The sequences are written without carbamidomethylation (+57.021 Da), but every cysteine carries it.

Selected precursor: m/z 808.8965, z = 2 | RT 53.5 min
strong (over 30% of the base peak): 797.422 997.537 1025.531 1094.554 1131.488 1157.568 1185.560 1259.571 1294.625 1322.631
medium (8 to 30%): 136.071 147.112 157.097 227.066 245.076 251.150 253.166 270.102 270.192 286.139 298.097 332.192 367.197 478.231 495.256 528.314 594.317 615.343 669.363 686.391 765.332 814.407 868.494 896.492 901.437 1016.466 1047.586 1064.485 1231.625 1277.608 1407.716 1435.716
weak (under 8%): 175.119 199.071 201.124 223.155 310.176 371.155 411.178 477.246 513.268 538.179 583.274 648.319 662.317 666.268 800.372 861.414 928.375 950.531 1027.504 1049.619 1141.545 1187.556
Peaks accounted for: 270.192 is b2 +IR; 669.363 is b6; 797.422 is b7 +Q; 896.492 is b8 +V; 1025.531 is b9 +E; 513.268 is b9(2+); 1185.560 is b10 +C; 1322.631 is b11 +H; 1435.716 is b12 +L; 253.166 is b2-NH3; 868.494 is a8; 997.537 is a9; 1157.568 is a10; 1294.625 is a11; 1407.716 is a12; 800.372 is precursor-NH3(2+); 286.139 is int. PST; 411.178 is int. CHL
Rank 1: IRPSTNQVECHLY
Match probability: 99%
Next best: none
PTMs: only the fixed ones
Elemental formula: C69H109N21O22S
Intensity explained: 50%
Bond coverage: 8 of 12
Neutral mass: 1615.778 Da
Termini: one end was not made by the enzyme

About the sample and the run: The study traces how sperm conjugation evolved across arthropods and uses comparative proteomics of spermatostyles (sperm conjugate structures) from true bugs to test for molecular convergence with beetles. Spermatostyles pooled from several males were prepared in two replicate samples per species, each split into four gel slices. The sample: organism: Cuerna striata; material: spermatostyles (pooled from several males); extract: SDS-PAGE gel slice, in-gel tryptic digest; fraction: gel slice 4. Proteins were cut into peptides with trypsin. Mass spectrometer used: Orbitrap Fusion Lumos.